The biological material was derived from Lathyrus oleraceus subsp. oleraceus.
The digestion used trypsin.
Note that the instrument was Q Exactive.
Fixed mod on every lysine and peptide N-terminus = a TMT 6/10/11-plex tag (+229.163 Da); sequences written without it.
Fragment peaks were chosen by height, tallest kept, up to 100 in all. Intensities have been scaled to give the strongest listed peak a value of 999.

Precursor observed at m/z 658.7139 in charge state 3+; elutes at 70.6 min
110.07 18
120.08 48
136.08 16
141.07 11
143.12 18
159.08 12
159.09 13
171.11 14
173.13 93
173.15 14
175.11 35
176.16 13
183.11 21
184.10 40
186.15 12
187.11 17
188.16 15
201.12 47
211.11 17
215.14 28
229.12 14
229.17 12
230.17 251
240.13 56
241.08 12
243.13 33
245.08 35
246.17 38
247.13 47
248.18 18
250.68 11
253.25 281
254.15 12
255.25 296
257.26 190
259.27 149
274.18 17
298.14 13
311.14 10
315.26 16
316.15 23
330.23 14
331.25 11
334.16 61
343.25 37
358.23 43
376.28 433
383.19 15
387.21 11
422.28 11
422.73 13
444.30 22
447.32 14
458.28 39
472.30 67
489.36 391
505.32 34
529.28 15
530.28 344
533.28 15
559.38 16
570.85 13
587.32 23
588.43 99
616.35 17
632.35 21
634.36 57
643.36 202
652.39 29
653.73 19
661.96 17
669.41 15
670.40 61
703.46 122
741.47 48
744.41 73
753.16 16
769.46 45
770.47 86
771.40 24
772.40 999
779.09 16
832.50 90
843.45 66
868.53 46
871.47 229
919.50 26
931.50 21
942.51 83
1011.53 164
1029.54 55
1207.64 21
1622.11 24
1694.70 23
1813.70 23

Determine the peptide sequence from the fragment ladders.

Taking the precursor at m/z 658.7139 with its charge of 3+, we get a neutral mass of 1973.120 Da.

y series | from C-terminus | start H2O + H+ (19.018):
y1 376.28: +357.26 = K(+229.16)
y2 489.36: +113.08 = L/I
y3 588.43: +99.07 = V
y4 703.46: +115.03 = D
y5 832.50: +129.04 = E
From the last y ion to the whole peptide (MH+): 1141.63 = a gap (residues unknown)

b series, N-terminal residue first, counted from a proton (1.007):
b1 358.23: +357.22 = Q with the terminal +229.16
b3 530.28: +172.05 = a gap that fits D + G (order open)
b4 643.36: +113.08 = L/I
b5 772.40: +129.04 = E
b6 871.47: +99.07 = V
b7 942.51: +71.04 = A
b8 1029.54: +87.03 = S

From b 1029.54, y 832.50 and the neutral mass: 113.09 = L/I

Reading, N- to C-terminus: Q{172.05}LEVASLEDVLK (unresolved stretches are given as masses). L = Leu or Ile.

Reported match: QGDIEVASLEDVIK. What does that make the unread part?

Gap 172.05 -> GD (172.048)
The whole peptide comes to 1973.109 Da, against 1973.120 measured.

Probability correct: 99%
Labelled peaks: y1 (376.28), y2 (489.36), y3 (588.43), y4 (703.46), y5 (832.50), b1 (358.23), b3 (530.28), b4 (643.36), b5 (772.40), b6 (871.47), b7 (942.51), b8 (1029.54), b8-H2O (1011.53), a1 (330.23), a5 (744.41), int. AS-H2O (141.07), int. VA-CO (143.12), int. AS (159.08), int. VA (171.11), int. SL-CO (173.13), int. SL-H2O (183.11), int. SL (201.12), int. IE-CO (215.14), int. DI (229.12), int. IE (243.13), int. ED (245.08), intact tag (230.17)